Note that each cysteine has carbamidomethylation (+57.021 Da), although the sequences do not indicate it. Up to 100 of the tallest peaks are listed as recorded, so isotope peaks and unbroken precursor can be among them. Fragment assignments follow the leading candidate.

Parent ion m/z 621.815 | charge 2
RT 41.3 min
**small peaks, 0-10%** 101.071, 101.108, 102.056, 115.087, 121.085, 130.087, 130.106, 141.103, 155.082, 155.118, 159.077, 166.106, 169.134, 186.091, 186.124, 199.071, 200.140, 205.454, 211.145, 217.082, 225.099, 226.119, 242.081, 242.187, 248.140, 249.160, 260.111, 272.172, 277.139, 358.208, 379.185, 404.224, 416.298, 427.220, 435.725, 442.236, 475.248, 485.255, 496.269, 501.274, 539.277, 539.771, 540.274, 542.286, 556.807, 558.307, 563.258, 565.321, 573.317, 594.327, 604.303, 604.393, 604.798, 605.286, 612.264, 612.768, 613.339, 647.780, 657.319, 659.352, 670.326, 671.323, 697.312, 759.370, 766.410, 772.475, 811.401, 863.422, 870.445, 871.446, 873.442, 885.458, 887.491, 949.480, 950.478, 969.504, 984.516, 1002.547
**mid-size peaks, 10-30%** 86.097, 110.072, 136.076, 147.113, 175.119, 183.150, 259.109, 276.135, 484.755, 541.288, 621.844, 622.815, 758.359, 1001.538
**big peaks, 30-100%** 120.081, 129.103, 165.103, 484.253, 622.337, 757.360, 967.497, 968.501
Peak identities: 967.497 (y(8)) | 120.081 (F immonium) | 484.253 (y(8)++) | 968.501 (y(8) isotope) | 757.360 (y(6)) | 276.135 (b(2)) | 86.097 (L/I immonium) | 484.755 (y(8)++ isotope) | 183.150 (internal PI-CO) | 175.119 (y(1)) | 110.072 (H immonium) | 259.109 (b(2)-NH3) | 758.359 (y(6) isotope) | 541.288 (y(4)) | 969.504 (y(8) 2nd isotope) | 870.445 (y(7)) | 211.145 (internal PI) | 539.771 (y(9)-NH3++) | 121.085 (F immonium isotope) | 670.326 (y(5)) | 101.071 (Q immonium) | 379.185 (y(6)++) | 485.255 (y(8)++ 2nd isotope) | 950.478 (y(8)-NH3) | 435.725 (y(7)++) | 540.274 (y(9)-NH3++ isotope) | 102.056 (E immonium) | 871.446 (y(7) isotope) | 539.277 (y(9)-H2O++) | 404.224 (y(3)) | 217.082 (internal SE) | 949.480 (y(8)-H2O) | 226.119 (internal QP) | 277.139 (b(2) isotope) | 671.323 (y(5) isotope) | 199.071 (internal SE-H2O) | 260.111 (b(2)-NH3 isotope) | 248.140 (a(2)) | 475.248 (y(8)-H2O++) | 427.220 (internal PISE)
Putative peptide: FQPISEHQTR
Probability correct: 99%
Elemental formula: C54H83N17O17
Explained intensity: 56%
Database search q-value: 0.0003
Source protein: A-kinase anchor protein 9 (AKAP9, Q99996)
Position in protein: 2100-2109
Species: Homo sapiens
Precursor neutral mass: 1241.615 Da
Order not shown by the fragments: F1-Q2, Q8-T9

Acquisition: Organism of origin: Homo sapiens. Conditions of this sample: material: cells; extract: anti-Flag immunoprecipitation. Proteolytic enzyme: trypsin. The peptide ions were fragmented by HCD; the mass spectrometer was Q Exactive HF.